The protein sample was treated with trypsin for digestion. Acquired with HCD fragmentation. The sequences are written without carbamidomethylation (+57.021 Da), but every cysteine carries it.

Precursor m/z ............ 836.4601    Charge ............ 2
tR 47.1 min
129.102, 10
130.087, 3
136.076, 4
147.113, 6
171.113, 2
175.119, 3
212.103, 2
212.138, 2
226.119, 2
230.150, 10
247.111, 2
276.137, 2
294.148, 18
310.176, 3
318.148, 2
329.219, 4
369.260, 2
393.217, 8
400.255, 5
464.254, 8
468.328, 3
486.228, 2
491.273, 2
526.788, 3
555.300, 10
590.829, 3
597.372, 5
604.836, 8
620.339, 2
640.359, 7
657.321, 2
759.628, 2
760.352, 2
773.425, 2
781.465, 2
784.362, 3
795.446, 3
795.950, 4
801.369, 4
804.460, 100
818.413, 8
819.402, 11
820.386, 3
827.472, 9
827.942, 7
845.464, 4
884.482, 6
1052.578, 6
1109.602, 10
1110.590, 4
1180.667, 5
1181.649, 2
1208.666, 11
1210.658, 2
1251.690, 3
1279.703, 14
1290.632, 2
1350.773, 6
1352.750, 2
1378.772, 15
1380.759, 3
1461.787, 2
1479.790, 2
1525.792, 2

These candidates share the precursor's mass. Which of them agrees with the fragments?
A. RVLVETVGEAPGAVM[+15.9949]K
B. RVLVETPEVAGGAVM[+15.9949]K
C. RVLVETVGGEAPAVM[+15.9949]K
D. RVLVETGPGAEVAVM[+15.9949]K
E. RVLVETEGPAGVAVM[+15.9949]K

It is E, RVLVETEGPAGVAVM[+15.9949]K.

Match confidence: 99%
Ion assignments: 129.10 y1-H2O; 130.09 y1-NH3; 147.11 y1; 171.11 int. VA; 226.12 int. GPA; 230.15 y2-CH4SO; 247.11 int. VM[+15.9949]; 276.14 y2-H2O; 294.15 y2; 318.15 int. AVM[+15.9949]; 329.22 y3-CH4SO; 369.26 b3; 393.22 y3; 400.26 y4-CH4SO; 464.25 y4; 468.33 b4; 491.27 b9++; 526.79 b10++; 555.30 b11++; 597.37 b5; 604.84 b12++; 620.34 y6; 640.36 b13++; 804.46 precursor-CH4SO++; 827.47 b7; 827.94 precursor-NH3++; 845.46 y9; 884.48 b8; 1052.58 b10; 1109.60 b11; 1180.67 a12; 1208.67 b12; 1279.70 b13; 1350.77 a14; 1352.75 y14-CH4SO; 1378.77 b14; 1525.79 b15